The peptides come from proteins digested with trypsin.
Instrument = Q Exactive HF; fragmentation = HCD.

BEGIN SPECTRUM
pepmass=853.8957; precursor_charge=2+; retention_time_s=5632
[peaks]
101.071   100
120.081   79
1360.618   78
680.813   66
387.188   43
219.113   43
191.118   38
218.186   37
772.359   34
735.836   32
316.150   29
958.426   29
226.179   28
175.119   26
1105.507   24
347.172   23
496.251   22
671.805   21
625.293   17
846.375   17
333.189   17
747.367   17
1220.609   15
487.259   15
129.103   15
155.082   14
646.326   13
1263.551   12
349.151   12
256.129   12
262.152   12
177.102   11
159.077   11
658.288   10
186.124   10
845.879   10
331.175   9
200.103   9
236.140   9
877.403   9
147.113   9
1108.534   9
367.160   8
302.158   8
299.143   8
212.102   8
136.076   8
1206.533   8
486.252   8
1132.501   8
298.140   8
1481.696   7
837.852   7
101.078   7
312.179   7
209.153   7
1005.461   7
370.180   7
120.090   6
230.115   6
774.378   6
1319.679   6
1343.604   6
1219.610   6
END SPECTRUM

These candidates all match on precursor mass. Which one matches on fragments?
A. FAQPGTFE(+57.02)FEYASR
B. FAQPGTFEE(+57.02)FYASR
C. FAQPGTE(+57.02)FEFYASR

A. Matching b and y ions: 14 for A, 12 for B and 12 for C.

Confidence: fairly confident
Matched peaks: Imm-Q (101.071); Imm-F (120.081); y11 (1360.618); y11^2+ (680.813); b2 (219.113); a2 (191.118); y6 (772.359); y12-H2O^2+ (735.836); y7 (958.426); y1 (175.119); y8 (1105.507); b3 (347.172); y4 (496.251); y11-H2O^2+ (671.805); y5 (625.293); y3 (333.189); internal PG (155.082); y10 (1263.551); internal PGT (256.129); y2 (262.152); internal GT (159.077); internal AQ (200.103); Imm-Y (136.076); y9 (1206.533); y11-NH3 (1343.604)